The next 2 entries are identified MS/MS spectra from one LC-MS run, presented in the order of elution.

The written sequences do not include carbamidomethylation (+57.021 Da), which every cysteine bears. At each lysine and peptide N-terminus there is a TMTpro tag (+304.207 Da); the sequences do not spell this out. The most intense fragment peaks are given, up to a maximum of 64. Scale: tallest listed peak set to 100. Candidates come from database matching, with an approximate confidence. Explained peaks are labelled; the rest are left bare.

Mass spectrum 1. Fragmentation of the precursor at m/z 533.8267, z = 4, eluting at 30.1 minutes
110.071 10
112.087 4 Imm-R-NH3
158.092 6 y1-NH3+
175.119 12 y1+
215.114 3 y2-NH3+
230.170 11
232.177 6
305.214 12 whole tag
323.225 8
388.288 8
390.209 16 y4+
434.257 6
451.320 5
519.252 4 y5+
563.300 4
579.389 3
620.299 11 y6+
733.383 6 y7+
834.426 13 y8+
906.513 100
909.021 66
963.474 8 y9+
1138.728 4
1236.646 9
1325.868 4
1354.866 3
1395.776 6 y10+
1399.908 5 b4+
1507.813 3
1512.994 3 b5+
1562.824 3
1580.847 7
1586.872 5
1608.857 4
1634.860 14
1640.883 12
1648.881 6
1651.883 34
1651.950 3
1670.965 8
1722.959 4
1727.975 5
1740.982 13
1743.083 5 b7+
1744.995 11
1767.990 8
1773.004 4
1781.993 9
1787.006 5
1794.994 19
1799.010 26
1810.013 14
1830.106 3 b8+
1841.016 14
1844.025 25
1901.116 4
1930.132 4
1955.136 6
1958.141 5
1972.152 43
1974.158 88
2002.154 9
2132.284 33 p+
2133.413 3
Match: KKETITESAGR
Reliability: probable, 90%
PTMs: only the fixed ones
Backbone bonds with an ion: 9 of 10
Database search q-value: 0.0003

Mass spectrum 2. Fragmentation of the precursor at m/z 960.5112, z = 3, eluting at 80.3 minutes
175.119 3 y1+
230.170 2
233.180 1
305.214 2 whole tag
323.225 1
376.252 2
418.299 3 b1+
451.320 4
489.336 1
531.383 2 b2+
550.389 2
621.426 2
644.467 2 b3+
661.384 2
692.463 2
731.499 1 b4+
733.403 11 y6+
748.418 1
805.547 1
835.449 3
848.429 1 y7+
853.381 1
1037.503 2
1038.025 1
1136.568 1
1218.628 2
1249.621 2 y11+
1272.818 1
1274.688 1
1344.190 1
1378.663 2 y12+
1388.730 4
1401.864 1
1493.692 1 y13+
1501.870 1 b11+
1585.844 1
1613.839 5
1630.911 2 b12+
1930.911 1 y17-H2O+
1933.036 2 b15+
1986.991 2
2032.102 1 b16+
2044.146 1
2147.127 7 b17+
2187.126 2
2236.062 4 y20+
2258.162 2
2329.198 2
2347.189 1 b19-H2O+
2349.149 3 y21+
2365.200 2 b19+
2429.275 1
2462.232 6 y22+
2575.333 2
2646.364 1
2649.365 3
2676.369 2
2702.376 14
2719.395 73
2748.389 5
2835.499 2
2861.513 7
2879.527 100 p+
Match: LLISLSQGNRDESTNVDMSLVQR
Reliability: confident, 99%
PTMs: only the fixed ones
Backbone bonds with an ion: 12 of 22
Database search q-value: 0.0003

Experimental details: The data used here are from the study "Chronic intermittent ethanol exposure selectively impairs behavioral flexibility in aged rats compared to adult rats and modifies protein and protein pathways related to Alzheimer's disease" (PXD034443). The biological material was derived from Rattus norvegicus. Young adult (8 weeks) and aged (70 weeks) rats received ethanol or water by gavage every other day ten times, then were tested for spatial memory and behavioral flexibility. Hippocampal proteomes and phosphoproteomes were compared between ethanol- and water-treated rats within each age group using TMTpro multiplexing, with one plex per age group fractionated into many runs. Experimental condition: material: hippocampus; time: aged (70 weeks old at start); tmt mix: ethanol gavage and water gavage rats; fraction: 13. Digest: trypsin. The peptides were measured on Q Exactive HF.